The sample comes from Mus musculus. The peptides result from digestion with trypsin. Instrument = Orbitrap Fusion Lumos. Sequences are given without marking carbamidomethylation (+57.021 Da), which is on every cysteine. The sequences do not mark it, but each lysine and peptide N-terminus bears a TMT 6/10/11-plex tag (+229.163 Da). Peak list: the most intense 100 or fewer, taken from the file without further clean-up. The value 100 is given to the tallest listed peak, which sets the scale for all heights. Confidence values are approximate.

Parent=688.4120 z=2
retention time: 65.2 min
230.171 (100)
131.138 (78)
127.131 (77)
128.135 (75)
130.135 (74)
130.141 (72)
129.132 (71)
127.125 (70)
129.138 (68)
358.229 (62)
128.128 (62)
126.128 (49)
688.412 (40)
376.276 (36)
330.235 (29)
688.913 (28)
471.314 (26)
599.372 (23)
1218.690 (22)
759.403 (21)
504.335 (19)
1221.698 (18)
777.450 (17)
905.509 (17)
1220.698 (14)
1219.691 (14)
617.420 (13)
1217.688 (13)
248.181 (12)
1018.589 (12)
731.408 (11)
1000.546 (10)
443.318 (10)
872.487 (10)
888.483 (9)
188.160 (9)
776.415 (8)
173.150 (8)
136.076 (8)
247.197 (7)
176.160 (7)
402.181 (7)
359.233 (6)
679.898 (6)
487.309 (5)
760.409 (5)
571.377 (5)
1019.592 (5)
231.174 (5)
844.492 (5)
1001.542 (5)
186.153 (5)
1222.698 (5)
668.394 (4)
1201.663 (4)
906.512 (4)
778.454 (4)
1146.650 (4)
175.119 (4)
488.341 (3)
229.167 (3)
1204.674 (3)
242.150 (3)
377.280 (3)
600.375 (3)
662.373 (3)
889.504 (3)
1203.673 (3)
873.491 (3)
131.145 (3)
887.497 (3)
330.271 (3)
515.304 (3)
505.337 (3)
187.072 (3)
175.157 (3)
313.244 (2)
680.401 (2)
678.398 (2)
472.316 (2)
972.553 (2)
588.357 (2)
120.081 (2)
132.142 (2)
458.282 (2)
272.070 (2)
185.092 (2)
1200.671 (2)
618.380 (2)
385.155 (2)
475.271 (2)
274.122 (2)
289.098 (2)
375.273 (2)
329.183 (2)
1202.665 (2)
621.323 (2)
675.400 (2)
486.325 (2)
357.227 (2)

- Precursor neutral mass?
  The m/z less the proton mass (1.00728), all multiplied by 2, is 1374.809 Da.

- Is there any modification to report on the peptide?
  No, none.

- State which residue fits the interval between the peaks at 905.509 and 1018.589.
  The interval measures 113.080 and matches leucine or isoleucine (L/I), residue mass 113.084.

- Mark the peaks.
  y_1 +K	376.276
y_2 +Q	504.335
y_3 +L	617.420
y_4 +C	777.450
y_5 +Q	905.509
y_6 +I	1018.589
b_1 +Q	358.229
b_2 +I	471.314
b_3 +Q	599.372
b_4 +C	759.403
b_5 +L	872.487
b_6 +Q	1000.546
y_2-H2O	486.325
y_2-NH3	487.309
y_5-NH3	888.483
a_1	330.235
a_2	443.318
a_3	571.377
a_4	731.408
a_5	844.492
a_6	972.553
p-NH3++	679.898
p++	688.412
internal IQ	242.150
internal CL	274.122
internal QC	289.098
internal IQC	402.181
intact tag	230.171
tag reporter	126.128
tag reporter	127.125
tag reporter	127.131
tag reporter	128.128
tag reporter	128.135
tag reporter	129.132
tag reporter	129.138
tag reporter	130.135
tag reporter	130.141
tag reporter	131.138
tag reporter	131.145
tag reporter isotope	132.142
intact tag isotope	231.174
b_1 isotope	359.233
y_1 isotope	377.280
b_2 isotope	472.316
y_2 isotope	505.337
b_3 isotope	600.375
p-NH3++ isotope	680.401
p++ isotope	688.913
b_4 isotope	760.409
y_4 isotope	778.454
b_5 isotope	873.491
y_5 isotope	906.512
b_6 isotope	1001.542
y_6 isotope	1019.592

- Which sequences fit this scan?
  QIQCLQK (secure)

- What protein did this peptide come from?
  cAMP-dependent protein kinase type I-alpha regulatory subunit (Prkar1a, Q9DBC7), residues 64 to 70.

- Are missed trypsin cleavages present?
  No missed cleavages.